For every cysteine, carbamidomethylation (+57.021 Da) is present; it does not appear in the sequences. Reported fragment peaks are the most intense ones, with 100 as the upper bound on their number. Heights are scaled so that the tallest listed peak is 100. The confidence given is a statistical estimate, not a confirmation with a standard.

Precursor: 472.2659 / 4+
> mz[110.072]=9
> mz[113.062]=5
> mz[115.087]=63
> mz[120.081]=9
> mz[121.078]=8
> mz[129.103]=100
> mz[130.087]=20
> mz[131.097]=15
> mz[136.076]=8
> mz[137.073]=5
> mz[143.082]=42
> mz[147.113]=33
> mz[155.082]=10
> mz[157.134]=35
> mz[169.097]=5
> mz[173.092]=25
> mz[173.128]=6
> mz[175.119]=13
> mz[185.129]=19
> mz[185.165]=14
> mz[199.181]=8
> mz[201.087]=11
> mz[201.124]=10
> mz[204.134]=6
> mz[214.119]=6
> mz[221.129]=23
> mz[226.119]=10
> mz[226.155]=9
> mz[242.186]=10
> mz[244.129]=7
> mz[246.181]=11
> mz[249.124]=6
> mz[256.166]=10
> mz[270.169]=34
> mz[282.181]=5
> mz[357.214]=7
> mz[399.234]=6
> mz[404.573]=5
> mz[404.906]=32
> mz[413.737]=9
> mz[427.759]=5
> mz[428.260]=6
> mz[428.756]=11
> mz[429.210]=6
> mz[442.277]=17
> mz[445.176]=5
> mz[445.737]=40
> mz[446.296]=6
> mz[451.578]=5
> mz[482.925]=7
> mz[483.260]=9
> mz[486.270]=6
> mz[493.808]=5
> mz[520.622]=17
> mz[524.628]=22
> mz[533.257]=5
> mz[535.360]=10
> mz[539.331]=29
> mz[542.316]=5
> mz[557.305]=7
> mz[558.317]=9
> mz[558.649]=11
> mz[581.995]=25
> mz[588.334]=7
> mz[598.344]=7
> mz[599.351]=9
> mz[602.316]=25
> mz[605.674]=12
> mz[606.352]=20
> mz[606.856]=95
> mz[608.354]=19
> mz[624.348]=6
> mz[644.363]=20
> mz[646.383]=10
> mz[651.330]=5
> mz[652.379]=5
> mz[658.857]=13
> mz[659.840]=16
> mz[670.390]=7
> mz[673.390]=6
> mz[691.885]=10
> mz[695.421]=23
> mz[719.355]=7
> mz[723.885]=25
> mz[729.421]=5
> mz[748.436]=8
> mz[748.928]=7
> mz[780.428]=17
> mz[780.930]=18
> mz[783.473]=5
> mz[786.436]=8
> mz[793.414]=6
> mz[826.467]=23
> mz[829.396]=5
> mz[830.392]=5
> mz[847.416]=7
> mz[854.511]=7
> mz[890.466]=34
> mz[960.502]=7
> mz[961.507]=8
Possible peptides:
- AAAILKDNKAPM(+15.99)AESLVK	99%
Modified residues: oxidation on M12 | Protein match: NADP-dependent glyceraldehyde-3-phosphate dehydrogenase (ALDH11A3, Q1WIQ6) | Protein positions: 84-101 | Precursor neutral mass: 1885.034 Da
Matched peaks: a2 = 115.09 | y1-H2O = 129.10 | y1-NH3 = 130.09 | b2 = 143.08 | y1 = 147.11 | b3 = 214.12 | y2 = 246.18 | internal-AAI = 256.17 | internal-LKD = 357.21 | b8²⁺ = 399.23 | y8-CH4SO²⁺ = 413.74 | internal-DNKA = 429.21 | internal-PM(+15.99)AE = 445.18 | y8²⁺ = 445.74 | y4 = 446.30 | y13³⁺ = 482.93 | y13³⁺ isotope = 483.26 | internal-KDNK = 486.27 | y14³⁺ = 520.62 | y15³⁺ = 558.32 | y15³⁺ isotope = 558.65 | y16³⁺ = 582.00 | y17³⁺ = 605.67 | y6 = 646.38 | y12-NH3²⁺ = 651.33 | y12²⁺ = 659.84 | y13-CH4SO²⁺ = 691.89 | y13²⁺ = 723.89 | y7-CH4SO = 729.42 | y14-CH4SO²⁺ = 748.44 | y14-CH4SO²⁺ isotope = 748.93 | y14²⁺ = 780.43 | y14²⁺ isotope = 780.93 | y7 = 793.41 | y8-CH4SO = 826.47 | y8 = 890.47 | y9 = 961.51

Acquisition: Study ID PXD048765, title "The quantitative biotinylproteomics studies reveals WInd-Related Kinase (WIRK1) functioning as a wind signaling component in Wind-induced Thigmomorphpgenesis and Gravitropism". Origin (species): Arabidopsis thaliana. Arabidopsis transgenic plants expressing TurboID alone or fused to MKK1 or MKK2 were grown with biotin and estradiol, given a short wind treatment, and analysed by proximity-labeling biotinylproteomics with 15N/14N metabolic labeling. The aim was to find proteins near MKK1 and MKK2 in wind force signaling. Sample details: material: aerial parts; treatment: wind 4 m/s for 5 min; genotype: MKK2-TurboID transgenic. Spectrometer: Orbitrap Fusion Lumos.